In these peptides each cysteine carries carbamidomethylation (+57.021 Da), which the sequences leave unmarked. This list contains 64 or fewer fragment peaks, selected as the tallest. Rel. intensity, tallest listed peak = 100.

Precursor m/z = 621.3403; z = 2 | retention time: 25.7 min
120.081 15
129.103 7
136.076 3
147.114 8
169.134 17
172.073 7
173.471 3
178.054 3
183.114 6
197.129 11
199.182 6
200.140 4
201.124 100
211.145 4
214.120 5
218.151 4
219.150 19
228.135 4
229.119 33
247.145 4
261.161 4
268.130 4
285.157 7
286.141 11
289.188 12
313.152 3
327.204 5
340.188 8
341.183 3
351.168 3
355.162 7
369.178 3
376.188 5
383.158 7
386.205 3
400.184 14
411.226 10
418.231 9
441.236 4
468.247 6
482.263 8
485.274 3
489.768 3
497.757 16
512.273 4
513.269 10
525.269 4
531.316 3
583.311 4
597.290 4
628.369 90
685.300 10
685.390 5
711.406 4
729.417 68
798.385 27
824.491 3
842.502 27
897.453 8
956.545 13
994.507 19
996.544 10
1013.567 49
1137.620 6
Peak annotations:
* 147.11 = y_1+
* 218.15 = y_2+
* 289.19 = y_3+
* 418.23 = y_4+
* 531.32 = y_5+
* 628.37 = y_6+
* 729.42 = y_7+
* 842.50 = y_8+
* 956.55 = y_9+
* 1013.57 = y_10+
* 229.12 = b_2+
* 286.14 = b_3+
* 400.18 = b_4+
* 513.27 = b_5+
* 129.10 = y_1-H2O+
* 200.14 = y_2-H2O+
* 711.41 = y_7-H2O+
* 824.49 = y_8-H2O+
* 996.54 = y_10-NH3+
* 268.13 = b_3-H2O+
* 383.16 = b_4-NH3+
* 597.29 = b_6-NH3+
* 201.12 = a_2+
* 485.27 = a_5+
* 172.07 = GN internal
* 211.15 = PL internal
* 228.14 = NL internal
* 285.16 = LGN internal
* 340.19 = PLE internal
* 386.21 = GNLT internal
* 411.23 = PLEA internal
* 441.24 = TPLE internal
* 482.26 = PLEAA internal
First choice: DLGNLTPLEAAK (0.99)
Elemental formula: C54H92N14O19
Share of listed intensity explained: 70%
Bonds covered: 10 of 11
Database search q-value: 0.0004
Protein match: 2,3-bisphosphoglycerate-independent phosphoglycerate mutase 1 (apgM1, Q1Q1J1)
Location: 20-31
Organism: Kuenenia stuttgartiensis
Precursor neutral mass: 1240.666 Da
Order not fixed by the main ion series: D1-L2
Likely co-fragmented peptide: FVPVLCGSSFK [z=2] - b_2+ 247.15, y_4+ 468.25, y_5+ 525.27, y_6+ 685.30, y_7+ 798.39, y_8+ 897.45, y_9+ 994.51

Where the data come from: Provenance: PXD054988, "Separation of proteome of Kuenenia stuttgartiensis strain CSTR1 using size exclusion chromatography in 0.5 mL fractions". The material is from Candidatus Kuenenia stuttgartensis. Conditions of this sample: run type: fraction series; strain: CSTR1; material: cell extract; extract: size exclusion fraction F4 (0.5 mL); fraction: F4. The protease used was trypsin. Setup: Orbitrap Fusion, HCD.